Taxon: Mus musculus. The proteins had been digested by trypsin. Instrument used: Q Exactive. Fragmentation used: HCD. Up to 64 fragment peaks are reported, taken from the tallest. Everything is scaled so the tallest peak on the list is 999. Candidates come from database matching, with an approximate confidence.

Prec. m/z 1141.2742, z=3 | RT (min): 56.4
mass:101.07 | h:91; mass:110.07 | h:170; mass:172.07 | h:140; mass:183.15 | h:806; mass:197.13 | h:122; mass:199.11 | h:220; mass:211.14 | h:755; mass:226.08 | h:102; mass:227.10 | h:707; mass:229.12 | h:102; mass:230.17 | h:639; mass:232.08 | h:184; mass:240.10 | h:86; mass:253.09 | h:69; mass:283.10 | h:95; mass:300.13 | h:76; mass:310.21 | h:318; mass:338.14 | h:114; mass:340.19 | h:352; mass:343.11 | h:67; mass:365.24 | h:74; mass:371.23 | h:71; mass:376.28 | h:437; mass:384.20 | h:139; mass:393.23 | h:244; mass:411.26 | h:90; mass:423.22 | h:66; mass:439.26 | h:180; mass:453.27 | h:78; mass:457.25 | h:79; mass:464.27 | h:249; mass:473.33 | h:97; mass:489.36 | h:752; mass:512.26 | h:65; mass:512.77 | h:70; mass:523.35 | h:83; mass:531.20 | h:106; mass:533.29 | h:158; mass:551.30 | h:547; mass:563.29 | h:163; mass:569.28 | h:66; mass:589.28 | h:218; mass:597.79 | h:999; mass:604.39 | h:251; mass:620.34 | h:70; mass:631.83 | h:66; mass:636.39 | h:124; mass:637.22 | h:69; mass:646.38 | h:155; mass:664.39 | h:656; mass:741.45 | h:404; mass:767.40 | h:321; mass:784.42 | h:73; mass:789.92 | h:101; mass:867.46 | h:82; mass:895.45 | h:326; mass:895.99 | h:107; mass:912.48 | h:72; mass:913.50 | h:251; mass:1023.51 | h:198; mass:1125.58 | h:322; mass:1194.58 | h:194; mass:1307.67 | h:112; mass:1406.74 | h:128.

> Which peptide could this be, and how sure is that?
(tmt)-YASICQQNGIVPIVEPEILPDGDHDLK(tmt)
ID confidence: high

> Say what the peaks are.
101.07	Imm-Q
110.07	Imm-H
172.07	int NG
183.15	int PI-28
197.13	int VP
199.11	int EP-28
211.14	int PI
227.10	int EP
229.12	int VE
230.17	tag ion
232.08	int CQ
253.09	int DH
300.13	int QNG
310.21	int IVP
340.19	int PEI
365.24	a1
371.23	y4^2
376.28	y1
393.23	b1
439.26	int PIVE
453.27	int PEIL
457.25	y6^2
464.27	b2
489.36	y2
533.29	b3-18
551.30	b3
563.29	y8^2
604.39	y3
636.39	a4
637.22	int PDGDHD
646.38	b4-18
664.39	b4
741.45	y4
767.40	b5
867.46	a6
895.45	b6
913.50	y6
1023.51	b7
1125.58	y8
1194.58	b9
1307.67	b10
1406.74	b11

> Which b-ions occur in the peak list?
b1, b2, b3, b4, b5, b6, b7, b9, b10 and b11.

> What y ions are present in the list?
y1, y2, y3, y4, y6 and y8.

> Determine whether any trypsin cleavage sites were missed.
No missed cleavages.